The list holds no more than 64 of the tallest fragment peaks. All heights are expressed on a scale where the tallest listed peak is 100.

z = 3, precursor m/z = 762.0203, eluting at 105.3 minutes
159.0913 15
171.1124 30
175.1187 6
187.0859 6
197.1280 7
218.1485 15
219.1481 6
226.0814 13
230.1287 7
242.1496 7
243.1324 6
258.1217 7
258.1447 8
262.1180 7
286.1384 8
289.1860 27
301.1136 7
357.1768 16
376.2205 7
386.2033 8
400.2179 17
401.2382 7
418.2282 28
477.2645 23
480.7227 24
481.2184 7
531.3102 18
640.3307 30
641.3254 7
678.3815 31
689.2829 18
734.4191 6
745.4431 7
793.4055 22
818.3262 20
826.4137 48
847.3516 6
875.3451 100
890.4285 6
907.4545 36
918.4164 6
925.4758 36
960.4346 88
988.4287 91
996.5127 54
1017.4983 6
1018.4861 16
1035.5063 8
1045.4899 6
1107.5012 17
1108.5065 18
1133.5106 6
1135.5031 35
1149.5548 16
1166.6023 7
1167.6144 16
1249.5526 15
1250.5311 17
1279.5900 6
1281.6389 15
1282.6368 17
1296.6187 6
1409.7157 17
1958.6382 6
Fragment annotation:
m/z 159.09: imm W
m/z 171.11: int GI
m/z 218.15: y2
m/z 230.13: a2
m/z 243.13: int LE
m/z 258.12: b2
m/z 262.12: int FN
m/z 289.19: y3
m/z 400.22: y4-18
m/z 418.23: y4
m/z 531.31: y5
m/z 678.38: y6
m/z 689.28: b5
m/z 793.41: y7
m/z 818.33: b6
m/z 847.35: a7
m/z 875.35: b7
m/z 890.43: y8-17
m/z 907.45: y8
m/z 960.43: a8
m/z 988.43: b8
m/z 1017.50: y9-18
m/z 1018.49: y9-17
m/z 1035.51: y9
m/z 1107.50: a9
m/z 1108.51: a9 iso1
m/z 1135.50: b9
m/z 1149.55: y10
m/z 1249.55: b10
m/z 1279.59: y11-17
m/z 1296.62: y11
m/z 1409.72: y12
First choice: AWC[+57.0215]RDEGIFNQNDFLEAAK (confidence 99%)
Modifications: carbamidomethylation on C3
Chemical formula: C100H146N28O32S
Calculated mass: 2283.0379 Da
Intensity explained: 63%
Bond coverage: 14 of 18
Organism: Mytilus edulis
Measured neutral mass: 2283.039 Da

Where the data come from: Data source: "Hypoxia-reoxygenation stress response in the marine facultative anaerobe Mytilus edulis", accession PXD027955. Derived from Mytilus edulis. Recorded for this sample: material: digestive gland mitochondria; extract: phosphoprotein enrichment; treatment: hypoxia-reoxygenation (10 min anoxia, 15 min reoxygenation). The protease here was trypsin. Acquisition instrument: Q Exactive.